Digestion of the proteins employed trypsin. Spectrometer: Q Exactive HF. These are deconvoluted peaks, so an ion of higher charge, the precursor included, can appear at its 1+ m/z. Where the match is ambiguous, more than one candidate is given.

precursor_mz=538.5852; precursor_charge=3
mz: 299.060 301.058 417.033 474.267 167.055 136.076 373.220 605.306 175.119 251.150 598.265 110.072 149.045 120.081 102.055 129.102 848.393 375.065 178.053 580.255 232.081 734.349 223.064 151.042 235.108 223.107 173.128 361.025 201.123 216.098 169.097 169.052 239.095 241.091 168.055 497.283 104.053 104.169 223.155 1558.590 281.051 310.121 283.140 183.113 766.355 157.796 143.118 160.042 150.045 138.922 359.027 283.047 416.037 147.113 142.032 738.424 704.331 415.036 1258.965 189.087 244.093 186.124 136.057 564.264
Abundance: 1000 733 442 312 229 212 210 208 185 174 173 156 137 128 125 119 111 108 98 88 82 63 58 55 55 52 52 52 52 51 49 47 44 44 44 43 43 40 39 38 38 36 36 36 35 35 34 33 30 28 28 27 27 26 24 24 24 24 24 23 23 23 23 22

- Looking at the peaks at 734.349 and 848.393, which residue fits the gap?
  The difference is 114.044, which corresponds to asparagine (N), residue mass 114.043.

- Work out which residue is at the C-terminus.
  R, arginine.

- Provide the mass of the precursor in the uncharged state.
  Evaluating 3 × (m/z − 1.00728) gives 1612.734 Da.

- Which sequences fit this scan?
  {"HLMESPANEMTPTR": "99%"}

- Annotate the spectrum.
  102.06 immonium E, 104.05 immonium M, 110.07 immonium H, 175.12 y1, 223.16 a2, 251.15 b2, 283.14 int PAN, 373.22 y3, 474.27 y4, 580.26 b5-H2O, 598.27 b5, 605.31 y5, 734.35 y6, 766.36 b7, 848.39 y7

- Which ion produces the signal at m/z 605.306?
  m/z 605.306 is labelled y5, which refers to the last 5 residues (MTPTR), charge 1+.

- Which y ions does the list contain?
  y1, y3, y4, y5, y6 and y7.

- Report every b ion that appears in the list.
  b2, b5 and b7.

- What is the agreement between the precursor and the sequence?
  From the calculated m/z, 538.5852, an error of 0.0 ppm follows.